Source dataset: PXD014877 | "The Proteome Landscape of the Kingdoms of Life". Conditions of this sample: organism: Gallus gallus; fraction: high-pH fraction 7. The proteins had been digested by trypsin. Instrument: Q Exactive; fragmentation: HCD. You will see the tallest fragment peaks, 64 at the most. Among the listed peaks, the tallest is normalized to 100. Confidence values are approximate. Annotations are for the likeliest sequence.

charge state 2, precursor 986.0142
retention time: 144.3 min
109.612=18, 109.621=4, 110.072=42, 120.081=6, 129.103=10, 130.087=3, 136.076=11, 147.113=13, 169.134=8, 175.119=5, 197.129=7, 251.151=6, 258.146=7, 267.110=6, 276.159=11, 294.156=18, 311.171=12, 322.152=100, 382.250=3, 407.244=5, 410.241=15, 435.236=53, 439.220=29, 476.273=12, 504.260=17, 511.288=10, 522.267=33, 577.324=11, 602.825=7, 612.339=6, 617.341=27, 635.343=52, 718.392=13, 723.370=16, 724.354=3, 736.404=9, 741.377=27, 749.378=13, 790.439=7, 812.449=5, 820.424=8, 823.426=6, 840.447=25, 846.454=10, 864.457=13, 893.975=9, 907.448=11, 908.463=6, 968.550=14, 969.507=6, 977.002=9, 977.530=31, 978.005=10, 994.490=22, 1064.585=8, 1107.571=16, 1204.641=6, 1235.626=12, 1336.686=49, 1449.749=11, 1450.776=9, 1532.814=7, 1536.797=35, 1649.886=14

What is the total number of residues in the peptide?
The peptide has 18 residues.

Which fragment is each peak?
y1: 147.11
y2: 276.16
y3: 439.22
y6: 749.38
y7: 820.42
y8: 907.45
y9: 994.49
y10: 1107.57
y11: 1235.63
y13: 1449.75
y14: 1536.80
y15: 1649.89
y16 2+: 893.98
b3: 322.15
b4: 435.24
b5: 522.27
b6: 635.34
b7: 736.40
b8: 864.46
b9: 977.53
b10: 1064.59
b13: 1336.69
b15: 1532.81
y1-H2O: 129.10
y1-NH3: 130.09
y2-H2O: 258.15
b5-H2O: 504.26
b6-H2O: 617.34
b7-H2O: 718.39
b8-H2O: 846.45
b12-H2O: 1204.64
b12-H2O 2+: 602.83
a3: 294.16
a4: 407.24
precursor-H2O 2+: 977.00
PV-CO internal: 169.13
PV internal: 197.13
HL internal: 251.15
NPV internal: 311.17
imm. H: 110.07
imm. Y: 136.08

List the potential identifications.
(ac)-AAHLSLTQLSSANPVYEK
Confidence in the match: 99%

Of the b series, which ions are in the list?
b3, b4, b5, b6, b7, b8, b9, b10, b13 and b15.

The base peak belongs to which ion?
It is b3 at m/z 322.152: the first 3 residues (AAH), charge 1+.